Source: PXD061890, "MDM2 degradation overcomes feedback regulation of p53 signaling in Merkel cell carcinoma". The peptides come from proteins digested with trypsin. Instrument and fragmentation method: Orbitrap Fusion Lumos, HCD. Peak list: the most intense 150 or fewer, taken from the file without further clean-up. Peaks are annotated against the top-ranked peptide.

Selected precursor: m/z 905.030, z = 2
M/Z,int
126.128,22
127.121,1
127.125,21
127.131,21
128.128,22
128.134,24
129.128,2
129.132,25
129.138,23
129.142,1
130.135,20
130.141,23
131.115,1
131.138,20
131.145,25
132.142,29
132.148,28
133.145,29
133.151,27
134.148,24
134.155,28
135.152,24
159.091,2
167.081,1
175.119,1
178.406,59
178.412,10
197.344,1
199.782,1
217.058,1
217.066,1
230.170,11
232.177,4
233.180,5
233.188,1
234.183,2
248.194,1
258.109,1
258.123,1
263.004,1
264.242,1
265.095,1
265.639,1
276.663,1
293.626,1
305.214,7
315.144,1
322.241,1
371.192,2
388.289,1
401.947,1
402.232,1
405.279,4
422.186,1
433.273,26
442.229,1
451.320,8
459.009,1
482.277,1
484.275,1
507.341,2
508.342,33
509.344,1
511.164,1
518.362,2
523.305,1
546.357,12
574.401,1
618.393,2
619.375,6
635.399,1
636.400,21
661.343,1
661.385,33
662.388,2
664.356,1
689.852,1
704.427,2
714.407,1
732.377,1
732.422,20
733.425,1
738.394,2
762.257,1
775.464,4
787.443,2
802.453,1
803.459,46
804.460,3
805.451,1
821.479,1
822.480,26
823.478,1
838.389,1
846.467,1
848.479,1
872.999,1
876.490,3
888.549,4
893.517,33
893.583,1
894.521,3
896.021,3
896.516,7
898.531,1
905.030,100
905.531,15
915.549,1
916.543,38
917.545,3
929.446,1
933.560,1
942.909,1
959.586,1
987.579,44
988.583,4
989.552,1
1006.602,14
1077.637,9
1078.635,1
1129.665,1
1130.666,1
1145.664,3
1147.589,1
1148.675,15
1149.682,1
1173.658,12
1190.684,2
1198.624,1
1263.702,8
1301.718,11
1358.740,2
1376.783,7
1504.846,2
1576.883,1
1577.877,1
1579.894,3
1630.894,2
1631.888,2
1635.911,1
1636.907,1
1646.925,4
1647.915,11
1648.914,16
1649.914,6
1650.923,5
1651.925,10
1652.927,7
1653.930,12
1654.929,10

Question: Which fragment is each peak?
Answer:
  451.320 y1 +K(tmtpro)
  508.342 y2 +G
  636.400 y3 +Q
  822.480 y4 +W
  893.517 y5 +A
  1006.602 y6 +I
  1077.637 y7 +A
  1148.675 y8 +A
  1263.702 y9 +D
  1376.783 y10 +L
  433.273 b1 +(tmtpro)-Q
  546.357 b2 +L
  661.385 b3 +D
  732.422 b4 +A
  803.459 b5 +A
  916.543 b6 +I
  987.579 b7 +A
  1173.658 b8 +W
  1301.718 b9 +Q
  1358.740 b10 +G
  618.393 y3-H2O
  619.375 y3-NH3
  805.451 y4-NH3
  876.490 y5-NH3
  714.407 b4-H2O
  898.531 b6-H2O
  405.279 a1
  518.362 a2
  704.427 a4
  775.464 a5
  888.549 a6
  959.586 a7
  1145.664 a8
  896.021 precursor-H2O 2+
  896.516 precursor-NH3 2+
  905.030 precursor 2+
  258.109 int DAA
  258.123 int AW
  315.144 int WQ
  371.192 int LDAA
  159.091 Imm-W
  305.214 cleaved tag
  126.128 tag reporter
  127.121 tag reporter
  127.125 tag reporter
  127.131 tag reporter
  128.128 tag reporter
  128.134 tag reporter
  129.128 tag reporter
  129.132 tag reporter
  129.138 tag reporter
  129.142 tag reporter
  130.135 tag reporter
  130.141 tag reporter
  131.138 tag reporter
  131.145 tag reporter
  132.142 tag reporter
  132.148 tag reporter
  133.145 tag reporter
  133.151 tag reporter
  134.148 tag reporter
  134.155 tag reporter
  135.152 tag reporter
  509.344 y2 isotope
  662.388 b3 isotope
  733.425 b4 isotope
  804.460 b5 isotope
  823.478 y4 isotope
  894.521 y5 isotope
  905.531 precursor 2+ isotope
  917.545 b6 isotope
  988.583 b7 isotope
  1078.635 y7 isotope
  1149.682 y8 isotope

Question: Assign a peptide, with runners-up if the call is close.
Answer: (tmtpro)-QLDAAIAWQGK(tmtpro) (firm)

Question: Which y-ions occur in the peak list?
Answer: y1, y2, y3, y4, y5, y6, y7, y8, y9 and y10.